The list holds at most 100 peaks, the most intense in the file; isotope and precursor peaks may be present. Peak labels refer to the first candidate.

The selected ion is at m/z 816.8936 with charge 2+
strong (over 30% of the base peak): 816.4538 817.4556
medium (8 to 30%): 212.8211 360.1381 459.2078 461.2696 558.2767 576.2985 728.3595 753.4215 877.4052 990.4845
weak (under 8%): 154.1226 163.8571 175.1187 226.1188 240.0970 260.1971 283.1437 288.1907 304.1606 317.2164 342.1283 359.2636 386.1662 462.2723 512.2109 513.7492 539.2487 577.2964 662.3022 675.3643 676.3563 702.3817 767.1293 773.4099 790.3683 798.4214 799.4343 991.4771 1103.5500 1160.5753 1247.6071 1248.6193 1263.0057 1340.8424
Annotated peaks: {"175.1187": "y1", "240.0970": "b2-H2O", "304.1606": "y2", "342.1283": "internal TEE-H2O", "360.1381": "internal TEE", "386.1662": "b3", "512.2109": "b5-H2O", "662.3022": "y6", "790.3683": "y7", "877.4052": "y8", "990.4845": "y9", "1103.5500": "y10", "1160.5753": "y11", "1247.6071": "y12", "1248.6193": "y12 13C"}
Candidate: [Acetyl]-SQQSGILSQGATEER
Certainty: 99%
Formula: C65H109N21O28
Calculated monoisotopic mass: 1631.7751 Da
Explained intensity: 18%
Backbone bonds with an ion: 9 of 14
Protein: CCT-beta (CHLRE_09g416750v5, A0A2K3DG23)
Observed mass: 1631.773 Da
Residues whose order the peaks leave open: S1-Q3, G10-E13

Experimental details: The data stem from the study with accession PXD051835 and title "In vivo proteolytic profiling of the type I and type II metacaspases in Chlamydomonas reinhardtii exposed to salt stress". The analysed material came from Chlamydomonas reinhardtii. The sample: material: cells; extract: N-terminal peptides enriched by strong cation exchange; mix: wild type (light label) and metacaspase mutant (heavy label). Proteolysis was carried out with trypsin. The instrument in this experiment was Q Exactive HF; ions were fragmented by HCD.